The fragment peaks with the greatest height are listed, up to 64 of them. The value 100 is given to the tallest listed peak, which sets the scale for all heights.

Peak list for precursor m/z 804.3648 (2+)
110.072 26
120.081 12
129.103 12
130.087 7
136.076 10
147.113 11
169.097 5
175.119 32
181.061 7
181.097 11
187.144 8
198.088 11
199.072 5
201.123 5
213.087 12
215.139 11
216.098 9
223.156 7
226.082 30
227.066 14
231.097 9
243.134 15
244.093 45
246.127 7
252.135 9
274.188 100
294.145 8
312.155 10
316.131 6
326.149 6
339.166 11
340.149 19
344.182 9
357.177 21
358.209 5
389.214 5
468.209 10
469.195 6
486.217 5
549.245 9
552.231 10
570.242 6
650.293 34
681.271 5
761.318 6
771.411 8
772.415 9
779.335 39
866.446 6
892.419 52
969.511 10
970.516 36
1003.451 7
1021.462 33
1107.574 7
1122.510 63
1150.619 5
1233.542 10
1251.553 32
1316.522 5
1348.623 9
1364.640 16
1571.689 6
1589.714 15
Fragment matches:
  175.119 y1 +R
  274.188 y2 +V
  389.214 y3 +D
  549.245 y4 +C[+57.0215]
  650.293 y5 +T
  779.335 y6 +E
  892.419 y7 +L
  1021.462 y8 +E
  1122.510 y9 +T
  1251.553 y10 +E
  1364.640 y11 +L
  244.093 b2 +QD
  357.177 b3 +L
  486.217 b4 +E
  761.318 y6-H2O
  1003.451 y8-H2O
  1233.542 y10-H2O
  226.082 b2-H2O
  227.066 b2-NH3
  339.166 b3-H2O
  340.149 b3-NH3
  468.209 b4-H2O
  469.195 b4-NH3
  570.242 b5-NH3
  1316.522 b11-H2O
  216.098 a2
  213.087 ET-H2O internal
  215.139 LE-CO internal
  231.097 ET internal
  243.134 LE internal
  344.182 LET internal
Assignment: QDLETELETC[+57.0215]DVR (99%)
Formula: C64H106N18O28S; Precursor mass error: +0.4 ppm; Backbone bonds with an ion: 11 of 12

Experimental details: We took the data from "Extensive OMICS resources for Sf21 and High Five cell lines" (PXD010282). Species in the dataset: Spodoptera frugiperda and Trichoplusia ni. The sample: strain: Sf21; material: cells; extract: tryptic peptides, high pH reversed-phase prefractionated; method: MaxQuant Andromeda peak list, HCD FTMS. Protease used: trypsin. Multiply charged fragments may be listed at their singly charged m/z, since the data were charge-deconvoluted.